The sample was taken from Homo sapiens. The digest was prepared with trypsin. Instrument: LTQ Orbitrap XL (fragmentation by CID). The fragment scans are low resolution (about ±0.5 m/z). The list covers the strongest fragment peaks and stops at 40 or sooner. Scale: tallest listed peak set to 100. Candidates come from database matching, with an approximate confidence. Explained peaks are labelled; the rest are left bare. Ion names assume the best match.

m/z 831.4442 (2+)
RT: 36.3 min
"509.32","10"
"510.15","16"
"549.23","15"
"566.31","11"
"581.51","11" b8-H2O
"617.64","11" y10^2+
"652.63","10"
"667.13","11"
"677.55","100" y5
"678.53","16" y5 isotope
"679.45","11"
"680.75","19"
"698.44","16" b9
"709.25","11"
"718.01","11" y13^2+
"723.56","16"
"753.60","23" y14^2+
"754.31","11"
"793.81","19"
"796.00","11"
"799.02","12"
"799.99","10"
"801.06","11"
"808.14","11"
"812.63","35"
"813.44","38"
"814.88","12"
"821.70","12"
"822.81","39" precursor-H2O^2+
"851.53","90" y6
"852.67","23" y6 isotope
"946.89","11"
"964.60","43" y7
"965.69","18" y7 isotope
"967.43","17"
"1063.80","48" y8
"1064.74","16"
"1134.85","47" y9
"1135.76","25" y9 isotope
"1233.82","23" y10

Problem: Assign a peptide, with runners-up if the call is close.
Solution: GVAGGSVAVLC[Propionamide]PYNRK (90%)

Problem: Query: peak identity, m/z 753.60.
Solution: The peak at m/z 753.60 is the ion y14^2+, which here means the last 14 residues (AGGSVAVLCPYNRK), charge 2+.

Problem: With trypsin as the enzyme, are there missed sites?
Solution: 1 in total, after R15.

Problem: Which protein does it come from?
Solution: Polymeric immunoglobulin receptor (PIGR, P01833), residues 361 to 376.